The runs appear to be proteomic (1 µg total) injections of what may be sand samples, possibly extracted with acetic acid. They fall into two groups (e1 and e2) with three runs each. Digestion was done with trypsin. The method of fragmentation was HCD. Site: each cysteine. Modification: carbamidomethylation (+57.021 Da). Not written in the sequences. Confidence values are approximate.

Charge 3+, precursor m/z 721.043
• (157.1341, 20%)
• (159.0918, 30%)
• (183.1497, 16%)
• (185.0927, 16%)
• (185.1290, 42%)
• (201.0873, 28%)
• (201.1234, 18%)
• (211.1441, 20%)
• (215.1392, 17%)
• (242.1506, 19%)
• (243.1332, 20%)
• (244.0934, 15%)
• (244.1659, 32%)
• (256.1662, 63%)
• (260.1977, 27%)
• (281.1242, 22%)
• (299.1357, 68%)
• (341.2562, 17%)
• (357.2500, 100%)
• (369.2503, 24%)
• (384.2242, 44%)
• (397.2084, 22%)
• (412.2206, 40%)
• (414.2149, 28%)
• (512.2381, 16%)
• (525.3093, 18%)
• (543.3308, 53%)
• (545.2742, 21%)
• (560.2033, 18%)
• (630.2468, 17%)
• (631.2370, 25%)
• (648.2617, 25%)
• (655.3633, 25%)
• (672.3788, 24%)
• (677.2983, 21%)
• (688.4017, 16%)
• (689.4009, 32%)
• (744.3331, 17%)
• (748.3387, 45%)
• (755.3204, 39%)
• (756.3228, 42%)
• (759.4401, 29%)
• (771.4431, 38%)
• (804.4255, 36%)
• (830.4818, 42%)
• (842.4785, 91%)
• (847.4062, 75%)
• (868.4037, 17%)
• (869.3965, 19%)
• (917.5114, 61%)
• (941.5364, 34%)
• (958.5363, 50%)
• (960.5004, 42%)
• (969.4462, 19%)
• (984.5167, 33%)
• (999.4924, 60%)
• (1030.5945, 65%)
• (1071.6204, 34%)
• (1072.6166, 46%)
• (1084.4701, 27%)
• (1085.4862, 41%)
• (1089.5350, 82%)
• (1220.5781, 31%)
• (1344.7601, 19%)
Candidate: AADGPHQAVLEMVAVEWPLK [99%]
Theoretical neutral mass: 2160.1038 Da
Explained intensity: 34%
Bonds covered: 12 of 19
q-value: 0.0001
Residues whose order the peaks leave open: A1-Q7, L19-K20
Peak assignments:
• (157.1341, 20%) <unknown>
• (159.0918, 30%) <Imm-W>
• (183.1497, 16%) <unknown>
• (185.0927, 16%) <unknown>
• (185.1290, 42%) <unknown>
• (201.0873, 28%) <unknown>
• (201.1234, 18%) <unknown>
• (211.1441, 20%) <unknown>
• (215.1392, 17%) <unknown>
• (242.1506, 19%) <unknown>
• (243.1332, 20%) <unknown>
• (244.0934, 15%) <internal ADG>
• (244.1659, 32%) <unknown>
• (256.1662, 63%) <unknown>
• (260.1977, 27%) <y2>
• (281.1242, 22%) <unknown>
• (299.1357, 68%) <unknown>
• (341.2562, 17%) <unknown>
• (357.2500, 100%) <y3>
• (369.2503, 24%) <unknown>
• (384.2242, 44%) <unknown>
• (397.2084, 22%) <unknown>
• (412.2206, 40%) <unknown>
• (414.2149, 28%) <unknown>
• (512.2381, 16%) <unknown>
• (525.3093, 18%) <unknown>
• (543.3308, 53%) <y4>
• (545.2742, 21%) <b11++>
• (560.2033, 18%) <unknown>
• (630.2468, 17%) <unknown>
• (631.2370, 25%) <unknown>
• (648.2617, 25%) <unknown>
• (655.3633, 25%) <unknown>
• (672.3788, 24%) <y5>
• (677.2983, 21%) <b7>
• (688.4017, 16%) <unknown>
• (689.4009, 32%) <unknown>
• (744.3331, 17%) <unknown>
• (748.3387, 45%) <b8>
• (755.3204, 39%) <unknown>
• (756.3228, 42%) <unknown>
• (759.4401, 29%) <unknown>
• (771.4431, 38%) <y6>
• (804.4255, 36%) <unknown>
• (830.4818, 42%) <unknown>
• (842.4785, 91%) <y7>
• (847.4062, 75%) <b9>
• (868.4037, 17%) <unknown>
• (869.3965, 19%) <unknown>
• (917.5114, 61%) <unknown>
• (941.5364, 34%) <unknown>
• (958.5363, 50%) <unknown>
• (960.5004, 42%) <b10>
• (969.4462, 19%) <unknown>
• (984.5167, 33%) <unknown>
• (999.4924, 60%) <b19-NH3++>
• (1030.5945, 65%) <unknown>
• (1071.6204, 34%) <unknown>
• (1072.6166, 46%) <unknown>
• (1084.4701, 27%) <unknown>
• (1085.4862, 41%) <unknown>
• (1089.5350, 82%) <b11>
• (1220.5781, 31%) <b12>
• (1344.7601, 19%) <unknown>
Further peaks fit a co-eluting peptide: QAFDDAIAELDTLNEDSYK, 3+, precursor 720.00. Ions: y3 397.21, y4 512.24, b6 648.26, y6 755.32, y7 868.40